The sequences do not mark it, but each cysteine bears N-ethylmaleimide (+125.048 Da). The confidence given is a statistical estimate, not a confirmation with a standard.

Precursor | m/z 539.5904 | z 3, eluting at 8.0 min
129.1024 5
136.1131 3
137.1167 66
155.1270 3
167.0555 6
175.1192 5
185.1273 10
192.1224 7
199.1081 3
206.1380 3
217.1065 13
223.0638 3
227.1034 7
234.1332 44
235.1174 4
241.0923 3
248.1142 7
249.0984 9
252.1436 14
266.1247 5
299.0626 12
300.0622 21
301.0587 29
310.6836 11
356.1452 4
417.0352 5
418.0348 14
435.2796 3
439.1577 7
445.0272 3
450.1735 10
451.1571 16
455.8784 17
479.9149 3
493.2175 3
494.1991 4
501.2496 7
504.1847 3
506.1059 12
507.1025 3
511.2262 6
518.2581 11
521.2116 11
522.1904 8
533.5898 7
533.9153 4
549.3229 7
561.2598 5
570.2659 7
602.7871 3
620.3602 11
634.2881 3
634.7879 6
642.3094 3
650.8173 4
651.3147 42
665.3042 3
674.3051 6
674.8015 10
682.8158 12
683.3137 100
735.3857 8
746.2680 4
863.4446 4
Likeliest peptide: DK[Label:13C(6)15N(2)]PEEM[Oxidation]QDANNK[Label:13C(6)15N(2)]R[Label:13C(6)15N(4)] (99%)
Modified residues: a heavy SILAC label on K2, oxidation on M6, a heavy SILAC label on K12 and a heavy SILAC label on R13 | Formula: C44[13C]18H103N13[15N]8O26S | Monoisotopic mass: 1615.7471 Da | Precursor mass error: +1.4 ppm | Share of listed intensity explained: 51% | Bond coverage: 10 of 12 | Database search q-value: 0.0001 | Source protein: RNA-binding protein NOB1 (Dmel\CG2972, Q9W2Y4) | Measured neutral mass: 1615.749 Da
Assignments: 683.3137 is y11++ | 234.1332 is b2-H2O+ | 651.3147 is y11-CH4SO++ | 455.8784 is y11+++ | 252.1436 is b2+ | 620.3602 is y5+ | 518.2581 is prec-CH4SO+++ | 310.6836 is y5++ | 185.1273 is y1+ | 674.8015 is y11-NH3++ | 735.3857 is y6+ | 501.2496 is y12+++ | 549.3229 is y4+ | 570.2659 is y9++ | 533.5898 is prec-H2O+++ | 674.3051 is y11-H2O++ | 634.7879 is y10++ | 561.2598 is y9-H2O++ | 746.2680 is internal PEEM[Oxidation]QD | 863.4446 is y7+ | 235.1174 is b2-NH3+ | 533.9153 is prec-NH3+++ | 356.1452 is internal PEE | 602.7871 is y10-CH4SO++ | 435.2796 is y3+

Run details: The sample was obtained from Drosophila melanogaster. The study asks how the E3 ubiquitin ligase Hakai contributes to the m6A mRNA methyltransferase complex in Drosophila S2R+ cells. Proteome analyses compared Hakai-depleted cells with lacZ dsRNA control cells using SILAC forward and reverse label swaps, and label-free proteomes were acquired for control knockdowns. Conditions of this sample: strain: S2R+; material: cells; silac mix: Hakai knockdown (heavy) vs lacZ control knockdown (light), forward. Cleavage enzyme: trypsin. Instrument and fragmentation method: Q Exactive Plus, HCD.